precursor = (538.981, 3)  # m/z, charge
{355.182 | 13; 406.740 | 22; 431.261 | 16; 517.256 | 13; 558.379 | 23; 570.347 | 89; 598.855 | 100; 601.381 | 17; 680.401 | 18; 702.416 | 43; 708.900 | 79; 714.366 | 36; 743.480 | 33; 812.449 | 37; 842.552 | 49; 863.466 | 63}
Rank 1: VVGYGPEAVK(cam)GQLIK - doubtful
Measured neutral mass: 1613.921 Da
Ions assigned: 598.86 y11(2+); 570.35 y10(2+); 708.90 y13(2+); 842.55 y7; 743.48 y6

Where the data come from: Sample origin: Arabidopsis thaliana. The sample: strain: Col-0; time: 2.5 weeks growth; medium: soil, 16 hour photoperiod. Digestion enzyme: trypsin. The instrument was Q Exactive.